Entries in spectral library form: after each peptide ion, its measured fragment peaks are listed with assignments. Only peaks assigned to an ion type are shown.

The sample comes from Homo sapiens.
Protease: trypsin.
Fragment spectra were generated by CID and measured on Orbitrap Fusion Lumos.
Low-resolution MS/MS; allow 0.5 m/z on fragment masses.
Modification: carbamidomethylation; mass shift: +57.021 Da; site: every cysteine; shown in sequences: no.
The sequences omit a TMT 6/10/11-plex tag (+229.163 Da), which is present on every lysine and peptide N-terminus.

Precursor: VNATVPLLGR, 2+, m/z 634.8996
301.20(17%) [a1]
329.24(32%) [b1]
426.39(7%) [b2-NH3]
443.40(19%) [b2]
486.33(10%) [a3]
514.42(19%) [b3]
538.38(26%) [y5-NH3]
555.42(36%) [y5]
587.39(7%) [a4]
597.37(14%) [b4-H2O]
615.37(34%) [b4]
626.17(75%) [prec-H2O++]
654.44(20%) [y6]
696.42(23%) [b5-H2O]
714.40(100%) [b5]
755.53(30%) [y7]
826.54(24%) [y8]
924.60(33%) [b7]
940.60(88%) [y9]
941.57(7%) [y9 13C]
1037.74(17%) [b8]
1094.74(10%) [b9]
Est. probability: 0.99

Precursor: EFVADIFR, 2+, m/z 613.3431
305.17(5%) [y2-NH3]
331.21(3%) [a1]
359.21(7%) [b1]
435.30(73%) [y3]
436.36(2%) [y3 13C]
506.30(7%) [b2]
550.30(2%) [y4]
577.32(4%) [a3]
621.40(3%) [y5]
676.38(6%) [b4]
720.48(4%) [y6]
791.48(100%) [b5]
867.47(11%) [y7]
904.57(18%) [b6]
1051.59(9%) [b7]
Est. probability: 0.99

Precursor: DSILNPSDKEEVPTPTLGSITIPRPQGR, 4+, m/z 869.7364
345.13(4%) [b1]
432.20(3%) [b2]
457.26(4%) [y4]
517.36(2%) [a3]
545.30(7%) [b3]
658.46(9%) [b4]
693.37(10%) [y6-NH3]
694.35(4%) [y6-NH3 13C]
710.39(4%) [y6]
747.18(10%) [y14++]
772.46(15%) [b5]
773.45(8%) [b5 13C]
779.66(11%) [b10++]
802.77(100%) [y20+++]
843.97(14%) [b11++]
846.21(46%) [y16++]
851.55(3%) [b6-H2O]
893.71(36%) [b12++]
895.85(17%) [y17++]
902.42(18%) [y23+++]
924.57(3%) [y8]
978.27(9%) [y25+++]
992.98(12%) [b14++]
1024.74(8%) [y19++]
1044.99(23%) [y27+++]
1071.59(21%) [b8]
1072.57(12%) [b8 13C]
1101.45(19%) [b27+++]
Est. probability: 0.99